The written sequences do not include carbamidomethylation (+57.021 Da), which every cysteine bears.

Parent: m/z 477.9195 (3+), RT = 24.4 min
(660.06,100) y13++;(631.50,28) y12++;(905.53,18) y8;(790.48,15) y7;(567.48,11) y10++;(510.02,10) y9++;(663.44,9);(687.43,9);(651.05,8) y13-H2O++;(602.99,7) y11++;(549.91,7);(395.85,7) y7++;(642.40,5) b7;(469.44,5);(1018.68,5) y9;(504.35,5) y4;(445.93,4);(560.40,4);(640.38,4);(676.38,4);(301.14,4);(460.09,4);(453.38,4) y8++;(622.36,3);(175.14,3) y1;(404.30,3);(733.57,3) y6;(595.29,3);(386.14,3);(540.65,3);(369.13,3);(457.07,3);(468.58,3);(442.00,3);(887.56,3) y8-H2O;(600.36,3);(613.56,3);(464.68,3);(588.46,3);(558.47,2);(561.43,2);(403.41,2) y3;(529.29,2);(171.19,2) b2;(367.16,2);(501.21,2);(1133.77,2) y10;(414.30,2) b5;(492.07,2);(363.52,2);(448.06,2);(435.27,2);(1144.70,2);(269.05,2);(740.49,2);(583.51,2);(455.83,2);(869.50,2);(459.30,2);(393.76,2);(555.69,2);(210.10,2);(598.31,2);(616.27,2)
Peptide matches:
1. IGGADLDGTKTVER (99%)
Elemental formula: C59H102N18O23; Calculated mass: 1430.7365 Da; Bond coverage: 11 of 13; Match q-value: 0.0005; Precursor neutral mass: 1430.737 Da

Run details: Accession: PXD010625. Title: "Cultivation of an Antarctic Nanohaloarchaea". Experimental condition: run type: fraction series; organism: Candidatus Nanohaloarchaeum antarcticus with Halorubrum lacusprofundi (enrichment co-culture); material: cells (whole cell protein extract); extract: SDS-PAGE gel slice, in-gel trypsin digest; fraction: gel slice 175-315 kDa. Enzyme: trypsin. Mass spectrometer used: Orbitrap Fusion Lumos. Fragment m/z values are accurate only to about 0.5.